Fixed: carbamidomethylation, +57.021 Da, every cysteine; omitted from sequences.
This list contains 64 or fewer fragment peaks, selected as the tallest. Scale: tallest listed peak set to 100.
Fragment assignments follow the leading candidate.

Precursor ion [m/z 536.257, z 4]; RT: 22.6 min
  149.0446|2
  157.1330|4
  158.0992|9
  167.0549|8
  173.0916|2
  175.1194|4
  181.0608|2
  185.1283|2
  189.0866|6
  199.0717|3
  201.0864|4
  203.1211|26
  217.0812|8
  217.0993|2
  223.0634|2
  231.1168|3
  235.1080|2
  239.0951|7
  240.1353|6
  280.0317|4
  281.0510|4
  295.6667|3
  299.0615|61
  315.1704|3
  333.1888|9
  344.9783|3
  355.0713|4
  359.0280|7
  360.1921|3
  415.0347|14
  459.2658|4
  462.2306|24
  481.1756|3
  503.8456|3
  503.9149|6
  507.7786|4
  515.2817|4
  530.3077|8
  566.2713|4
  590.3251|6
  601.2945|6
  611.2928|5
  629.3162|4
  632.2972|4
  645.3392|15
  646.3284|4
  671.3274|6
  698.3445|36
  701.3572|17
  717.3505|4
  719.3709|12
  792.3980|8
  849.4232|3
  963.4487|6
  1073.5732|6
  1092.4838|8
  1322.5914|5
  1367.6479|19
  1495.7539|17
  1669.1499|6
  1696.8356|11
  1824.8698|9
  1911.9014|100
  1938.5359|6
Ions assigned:
ion	m/z
y1	175.1194
y3	333.1888
y4	462.2306
y5	590.3251
y5^2	295.6667
y6	719.3709
y6^2	360.1921
y8	963.4487
y9	1092.4838
y11	1367.6479
y12	1495.7539
y15	1824.8698
y16	1911.9014
b2	231.1168
y6-H2O	701.3572
a2	203.1211
int. EA-CO	173.0916
int. SE-CO	189.0866
int. SE-H2O	199.0717
int. EA	201.0864
int. SE	217.0812
What it could be:
1. MVSEAEKFKEEDEKEASR	99%
Bonds covered: 11 of 17; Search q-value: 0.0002; From protein: Heat shock protein SSA2 (SSA2, P46587); Taxon: Candida albicans; Residues the ladder does not order: M1-V2, E4-E6, F8-K9, E11-D12, A16-S17

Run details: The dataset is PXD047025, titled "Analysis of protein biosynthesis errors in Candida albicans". The sample was taken from Candida albicans. Glass-bead lysis, then 12% SDS-PAGE with 8 gel fractions per lane and in-gel tryptic digestion. C18 nanoLC with a 92 min gradient on a Q Exactive, DDA top-10 HCD. Reinjections used exclusion lists of the most abundant peptides. The sample: strain: T0; genotype: wild type; material: cells; medium: YPD; time: exponential phase (OD 1.0-1.5). The sample was digested using trypsin. For these measurements the instrument was Q Exactive.